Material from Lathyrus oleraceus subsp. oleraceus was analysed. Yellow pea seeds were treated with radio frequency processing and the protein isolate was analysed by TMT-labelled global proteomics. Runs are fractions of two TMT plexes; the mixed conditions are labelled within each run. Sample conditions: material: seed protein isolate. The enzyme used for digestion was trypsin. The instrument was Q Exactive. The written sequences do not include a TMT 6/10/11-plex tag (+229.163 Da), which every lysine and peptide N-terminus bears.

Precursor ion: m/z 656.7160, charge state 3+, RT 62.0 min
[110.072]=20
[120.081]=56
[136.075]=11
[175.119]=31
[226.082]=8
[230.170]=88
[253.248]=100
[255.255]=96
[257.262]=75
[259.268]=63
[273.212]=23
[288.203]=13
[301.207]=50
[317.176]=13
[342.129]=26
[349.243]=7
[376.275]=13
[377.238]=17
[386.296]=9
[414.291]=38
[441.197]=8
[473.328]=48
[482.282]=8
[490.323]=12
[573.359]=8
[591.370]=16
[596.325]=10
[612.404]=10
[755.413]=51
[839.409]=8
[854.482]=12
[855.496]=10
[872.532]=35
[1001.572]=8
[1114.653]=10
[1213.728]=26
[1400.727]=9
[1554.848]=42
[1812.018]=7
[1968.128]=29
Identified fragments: [(230.17, "cleaved tag"), (755.41, "b5"), (301.21, "b1"), (473.33, "y2"), (1554.85, "y11"), (414.29, "b2"), (872.53, "y5"), (1968.13, "parent"), (342.13, "int. PED"), (1213.73, "y8"), (273.21, "a1"), (376.28, "y1"), (854.48, "b6"), (612.40, "y3-NH3"), (1114.65, "y7"), (855.50, "y5-NH3"), (386.30, "a2"), (1001.57, "y6"), (441.20, "int. PEDV")]
Peptide call: ALPEDVIEGWRPK (prob. 99%)
Precursor error: +0.8 ppm
Bonds covered: 8 of 12
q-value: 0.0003
Organism: Pisum sativum
Residues the ladder does not order: P3-D5, G9-R11